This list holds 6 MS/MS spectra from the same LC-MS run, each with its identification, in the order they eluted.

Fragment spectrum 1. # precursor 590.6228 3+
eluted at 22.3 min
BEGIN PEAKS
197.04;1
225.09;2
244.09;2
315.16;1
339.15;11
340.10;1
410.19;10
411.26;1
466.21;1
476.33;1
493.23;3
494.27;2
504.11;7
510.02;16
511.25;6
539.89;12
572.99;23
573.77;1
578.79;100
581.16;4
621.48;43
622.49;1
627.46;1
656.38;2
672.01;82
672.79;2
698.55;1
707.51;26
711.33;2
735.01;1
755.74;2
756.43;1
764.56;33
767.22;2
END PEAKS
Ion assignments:
* 339.15 = b3-H2O
* 410.19 = b4-H2O
* 411.26 = b4-H2O isotope
* 510.02 = y14+++
* 539.89 = y10++
* 621.48 = y11++
* 672.01 = y12++
* 707.51 = y13++
* 764.56 = y14++
Top hit: EINATYSEATADKQTK
Match probability: 0.90

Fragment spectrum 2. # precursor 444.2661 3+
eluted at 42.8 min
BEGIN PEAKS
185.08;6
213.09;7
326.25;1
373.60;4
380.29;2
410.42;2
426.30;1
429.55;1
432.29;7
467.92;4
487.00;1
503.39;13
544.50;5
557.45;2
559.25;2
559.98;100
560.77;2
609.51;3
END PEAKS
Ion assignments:
* 185.08 = a2
* 213.09 = b2
* 326.25 = b3
* 467.92 = y8++
* 503.39 = y9++
* 559.98 = y10++
* 609.51 = y11++
Top hit: LVIADGNVVFKR
Match probability: 0.90

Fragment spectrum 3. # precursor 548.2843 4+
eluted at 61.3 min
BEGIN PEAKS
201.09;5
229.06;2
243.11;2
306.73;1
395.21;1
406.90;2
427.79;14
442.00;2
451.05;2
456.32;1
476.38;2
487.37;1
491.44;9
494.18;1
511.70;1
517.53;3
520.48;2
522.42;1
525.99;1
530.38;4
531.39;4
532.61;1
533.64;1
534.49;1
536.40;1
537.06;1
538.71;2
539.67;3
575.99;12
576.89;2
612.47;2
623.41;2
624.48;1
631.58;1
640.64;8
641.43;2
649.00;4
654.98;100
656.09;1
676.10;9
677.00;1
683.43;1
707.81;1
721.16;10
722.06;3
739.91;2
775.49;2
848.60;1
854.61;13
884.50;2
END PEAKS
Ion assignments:
* 201.09 = a2
* 229.06 = b2
* 451.05 = y14+++
* 517.53 = y16+++
* 575.99 = y12++ or b12-H2O++
* 640.64 = y13++
* 654.98 = y20+++ or b14-H2O++
* 676.10 = y14++
Top hit: DIPDTVAQAEGAASAASIPIHR
Match probability: 0.90

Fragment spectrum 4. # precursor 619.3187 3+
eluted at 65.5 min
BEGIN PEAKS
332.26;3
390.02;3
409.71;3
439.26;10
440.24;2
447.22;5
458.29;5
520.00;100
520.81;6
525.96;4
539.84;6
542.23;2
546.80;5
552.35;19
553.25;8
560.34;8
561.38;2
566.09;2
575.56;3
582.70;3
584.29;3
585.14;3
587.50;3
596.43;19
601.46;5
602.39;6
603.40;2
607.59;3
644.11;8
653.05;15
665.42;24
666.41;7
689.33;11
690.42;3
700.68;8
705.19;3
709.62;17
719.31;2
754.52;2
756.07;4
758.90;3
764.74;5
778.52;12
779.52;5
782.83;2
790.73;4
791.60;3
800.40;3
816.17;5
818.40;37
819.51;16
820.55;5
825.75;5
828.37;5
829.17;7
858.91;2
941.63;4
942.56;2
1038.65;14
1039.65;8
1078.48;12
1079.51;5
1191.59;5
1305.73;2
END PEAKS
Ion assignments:
* 409.71 = b7++
* 439.26 = y3
* 440.24 = y3 isotope
* 447.22 = b4
* 458.29 = b8++
* 520.00 = y8++
* 539.84 = b9++
* 552.35 = y4
* 553.25 = y4 isotope
* 560.34 = b5
* 561.38 = b5 isotope
* 584.29 = y9++
* 596.43 = b10++
* 644.11 = b11-H2O++
* 653.05 = b11++
* 665.42 = y5
* 666.41 = y5 isotope
* 689.33 = b6
* 690.42 = b6 isotope
* 700.68 = b12-H2O++
* 709.62 = b12++
* 778.52 = y6
* 779.52 = y6 isotope
* 800.40 = b7-H2O
* 818.40 = b7
* 819.51 = b7 isotope
* 941.63 = y7
* 942.56 = y7 isotope
* 1038.65 = y8
* 1039.65 = y8 isotope
* 1078.48 = b9
* 1079.51 = b9 isotope
* 1191.59 = b10
Top hit: M[+15.9949]EAVIEEPYILIYEK
Match probability: 0.99

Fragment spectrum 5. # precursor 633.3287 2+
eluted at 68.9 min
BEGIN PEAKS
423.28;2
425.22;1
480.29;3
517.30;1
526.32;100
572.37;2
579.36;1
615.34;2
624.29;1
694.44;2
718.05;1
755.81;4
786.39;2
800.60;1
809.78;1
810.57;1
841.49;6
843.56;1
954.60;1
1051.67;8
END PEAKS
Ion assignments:
* 423.28 = y3
* 480.29 = y4
* 526.32 = y9++
* 572.37 = b5
* 694.44 = y6
* 786.39 = b7
* 841.49 = y7
* 1051.67 = y9
Top hit: DVPIFDVGFTR
Match probability: 0.99

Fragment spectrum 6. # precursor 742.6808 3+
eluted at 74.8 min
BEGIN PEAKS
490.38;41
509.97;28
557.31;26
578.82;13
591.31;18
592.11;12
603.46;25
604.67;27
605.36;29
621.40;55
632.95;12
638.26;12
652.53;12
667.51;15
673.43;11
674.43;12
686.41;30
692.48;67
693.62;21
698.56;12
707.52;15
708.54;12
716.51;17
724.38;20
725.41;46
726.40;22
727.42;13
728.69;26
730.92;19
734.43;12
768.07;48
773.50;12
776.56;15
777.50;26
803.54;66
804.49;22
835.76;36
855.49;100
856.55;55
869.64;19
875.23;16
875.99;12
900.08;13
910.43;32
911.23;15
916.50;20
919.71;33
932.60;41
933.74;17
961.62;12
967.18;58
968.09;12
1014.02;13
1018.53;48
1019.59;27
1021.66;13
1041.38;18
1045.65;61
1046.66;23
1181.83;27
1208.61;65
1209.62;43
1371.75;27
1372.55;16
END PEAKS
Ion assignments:
* 490.38 = y4
* 509.97 = y8++
* 557.31 = b6
* 591.31 = y9++
* 621.40 = y5
* 674.43 = y6-H2O
* 686.41 = b12++
* 692.48 = y6
* 693.62 = y6 isotope
* 768.07 = b13++
* 803.54 = b14++
* 835.76 = y13++
* 855.49 = y7
* 856.55 = y7 isotope
* 910.43 = b16-H2O++
* 919.71 = b16++
* 932.60 = b9
* 933.74 = b9 isotope
* 967.18 = b17-H2O++
* 1018.53 = y8
* 1019.59 = y8 isotope
* 1045.65 = b10
* 1046.66 = b10 isotope
* 1208.61 = b11
* 1209.62 = b11 isotope
* 1371.75 = b12
Top hit: LGEEGAPDYLYYYAMTLEK
Match probability: 0.90

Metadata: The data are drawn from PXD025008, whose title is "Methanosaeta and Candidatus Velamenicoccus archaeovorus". The peptides come from proteins digested with trypsin. The instrument was LTQ Orbitrap Velos, and the fragmentation method was CID. The fragment scans are low resolution (about ±0.5 m/z).